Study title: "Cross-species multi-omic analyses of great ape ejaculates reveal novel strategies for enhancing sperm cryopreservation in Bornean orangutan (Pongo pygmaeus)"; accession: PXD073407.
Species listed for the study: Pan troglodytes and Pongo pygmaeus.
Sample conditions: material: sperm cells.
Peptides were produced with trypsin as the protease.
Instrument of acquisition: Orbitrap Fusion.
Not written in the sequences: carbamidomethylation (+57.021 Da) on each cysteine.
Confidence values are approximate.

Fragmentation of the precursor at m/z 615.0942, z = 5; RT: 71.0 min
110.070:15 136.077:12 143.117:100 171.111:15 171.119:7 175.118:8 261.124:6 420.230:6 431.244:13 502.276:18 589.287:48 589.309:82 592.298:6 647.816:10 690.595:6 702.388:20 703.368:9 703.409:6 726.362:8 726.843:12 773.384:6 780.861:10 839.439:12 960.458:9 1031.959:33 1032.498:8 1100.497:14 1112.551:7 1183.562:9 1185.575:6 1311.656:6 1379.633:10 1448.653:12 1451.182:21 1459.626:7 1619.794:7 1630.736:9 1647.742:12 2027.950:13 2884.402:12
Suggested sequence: AVGSPYVVESTGVYLSIQAASDHISAGAQR plus a potassium ion in place of a proton (+37.956 Da), site not determined
Certainty: 0.40
Alternatives: something unlisted 0.60
Observed mass: 3070.435 Da
Interpreted peaks: immonium H = 110.070, immonium Y = 136.077, a2 = 143.117, b2 = 171.111, y1 = 175.118, internal PY = 261.124, y8^2 = 420.230, y4 = 431.244, y5 = 502.276, y6 = 589.309, y12^2 = 592.298, y13-NH3^2 = 647.816, y7 = 702.388, y8 = 839.439, y11 = 1112.551, y12 = 1183.562, b23^2 = 1185.575, y13 = 1311.656, y28^2 = 1451.182, b16 = 1647.742, y28-NH3 = 2884.402